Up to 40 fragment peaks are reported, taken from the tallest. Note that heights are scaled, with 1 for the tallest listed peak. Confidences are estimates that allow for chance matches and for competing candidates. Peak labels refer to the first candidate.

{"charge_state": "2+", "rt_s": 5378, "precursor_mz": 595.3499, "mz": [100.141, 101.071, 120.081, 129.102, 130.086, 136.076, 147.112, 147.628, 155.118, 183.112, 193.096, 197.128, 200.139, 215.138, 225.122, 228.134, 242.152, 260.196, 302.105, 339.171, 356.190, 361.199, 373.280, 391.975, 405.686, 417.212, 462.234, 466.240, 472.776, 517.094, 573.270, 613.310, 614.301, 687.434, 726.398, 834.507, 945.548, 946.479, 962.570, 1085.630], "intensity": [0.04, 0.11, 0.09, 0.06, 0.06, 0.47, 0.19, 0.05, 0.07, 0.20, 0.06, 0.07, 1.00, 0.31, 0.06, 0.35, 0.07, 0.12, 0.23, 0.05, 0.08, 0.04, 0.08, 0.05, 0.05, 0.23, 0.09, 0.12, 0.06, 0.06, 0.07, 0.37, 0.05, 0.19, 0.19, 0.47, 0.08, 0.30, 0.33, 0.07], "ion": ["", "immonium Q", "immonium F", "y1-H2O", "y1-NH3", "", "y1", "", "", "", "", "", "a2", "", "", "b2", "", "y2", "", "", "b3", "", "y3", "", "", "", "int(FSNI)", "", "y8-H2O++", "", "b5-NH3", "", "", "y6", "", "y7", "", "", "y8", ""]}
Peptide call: NLQFSNIIIK [0.99]
Modified residues: none
Molecular formula: C55H92N14O15
Monoisotopic mass: 1188.6867 Da
Precursor mass error: -1.2 ppm
Bond coverage: 6 of 9
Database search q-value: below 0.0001
Protein's organism: Liquorilactobacillus nagelii
Observed mass: 1188.685 Da
Stretches of unproven order: N1-L2, S5-I7

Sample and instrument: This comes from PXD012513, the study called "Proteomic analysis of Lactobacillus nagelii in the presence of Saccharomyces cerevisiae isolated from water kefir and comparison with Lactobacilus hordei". Experimental condition: organism: Liquorilactobacillus hordei; strain: TMW 1.1822; material: whole culture cells; treatment: none (single culture); time: 10 hour; medium: water kefir medium. Digest: trypsin. Fragment spectra were generated by HCD and measured on Q Exactive HF.